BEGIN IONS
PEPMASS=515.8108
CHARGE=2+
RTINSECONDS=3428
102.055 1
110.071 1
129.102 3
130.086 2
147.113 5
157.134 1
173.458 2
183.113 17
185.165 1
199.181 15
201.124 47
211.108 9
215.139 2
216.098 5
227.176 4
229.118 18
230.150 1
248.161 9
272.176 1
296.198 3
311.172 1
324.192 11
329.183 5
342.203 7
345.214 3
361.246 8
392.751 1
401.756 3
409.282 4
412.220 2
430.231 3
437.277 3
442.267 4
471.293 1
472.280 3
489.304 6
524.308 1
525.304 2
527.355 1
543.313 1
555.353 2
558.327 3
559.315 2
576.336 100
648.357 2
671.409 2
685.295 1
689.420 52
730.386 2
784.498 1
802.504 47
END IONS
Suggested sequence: EVLISQLTK (0.99)
Modifications: none
Chemical formula: C46H83N11O15
Bond coverage: 7 of 8
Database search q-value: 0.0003
Precursor neutral mass: 1029.607 Da
Residues the ladder does not order: E1-V2
Peak labels: 102.055 -> a1, 129.102 -> y1-H2O, 130.086 -> y1-NH3, 147.113 -> y1, 199.181 -> internal-LI-CO, 201.124 -> a2, 211.108 -> b2-H2O, 215.139 -> internal-LT, 216.098 -> internal-SQ, 227.176 -> internal-LI, 229.118 -> b2, 230.150 -> y2-H2O, 248.161 -> y2, 311.172 -> internal-ISQ-H2O, 324.192 -> b3-H2O, 329.183 -> internal-ISQ, 342.203 -> b3, 345.214 -> y6 2+, 361.246 -> y3, 392.751 -> y7-H2O 2+, 401.756 -> y7 2+, 430.231 -> internal-SQLT, 437.277 -> b4-H2O, 442.267 -> internal-LISQ, 471.293 -> y4-H2O, 472.280 -> y4-NH3, 489.304 -> y4, 524.308 -> b5-H2O, 558.327 -> y5-H2O, 559.315 -> y5-NH3, 576.336 -> y5, 671.409 -> y6-H2O, 689.420 -> y6, 784.498 -> y7-H2O, 802.504 -> y7

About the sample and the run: Organism of origin: Sus scrofa. The sample: material: vocal fold; treatment: native (not decellularized). enzyme=trypsin. For these measurements the instrument was Orbitrap Fusion.